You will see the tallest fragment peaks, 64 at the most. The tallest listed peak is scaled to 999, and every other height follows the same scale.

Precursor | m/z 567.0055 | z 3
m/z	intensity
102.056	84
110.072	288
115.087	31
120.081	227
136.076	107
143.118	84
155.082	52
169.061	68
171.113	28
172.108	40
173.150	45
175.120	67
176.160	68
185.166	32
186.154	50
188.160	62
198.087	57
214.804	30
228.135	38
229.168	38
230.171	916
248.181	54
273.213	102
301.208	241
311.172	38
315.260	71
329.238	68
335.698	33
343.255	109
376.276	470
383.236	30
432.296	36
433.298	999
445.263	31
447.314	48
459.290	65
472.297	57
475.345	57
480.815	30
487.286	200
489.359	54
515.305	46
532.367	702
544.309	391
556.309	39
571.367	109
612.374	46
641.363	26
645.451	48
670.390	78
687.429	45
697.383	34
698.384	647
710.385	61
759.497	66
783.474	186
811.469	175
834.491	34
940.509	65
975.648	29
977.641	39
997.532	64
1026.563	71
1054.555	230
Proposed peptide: [+229.1629]-AWGPGLEGGIVGK[+229.1629]
P(correct): 99%
Mods: a TMT 6/10/11-plex tag on the N-terminus and a TMT 6/10/11-plex tag on K13
Formula: C73[13C]8H129N17[15N]2O20
Explained intensity: 71%
Species: Mus musculus
Measured neutral mass: 1697.995 Da
What each peak is: 102.056 is immonium E, 143.118 is internal-GL-CO, 155.082 is internal-GP, 171.113 is internal-GL, 228.135 is internal-GGI, 230.171 is intact tag, 273.213 is a_1, 301.208 is b_1, 376.276 is y_1, 433.298 is y_2, 459.290 is a_2, 487.286 is b_2, 532.367 is y_3, 544.309 is b_3, 641.363 is b_4, 645.451 is y_4, 670.390 is a_5, 698.384 is b_5, 759.497 is y_6, 783.474 is a_6, 811.469 is b_6, 940.509 is b_7, 997.532 is b_8, 1026.563 is a_9, 1054.555 is b_9

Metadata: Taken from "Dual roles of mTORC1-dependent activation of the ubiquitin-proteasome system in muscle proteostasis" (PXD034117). Sample organism: Mus musculus. Experimental condition: material: skeletal muscle. The digest was prepared with trypsin. Mass spectrometer: Q Exactive HF.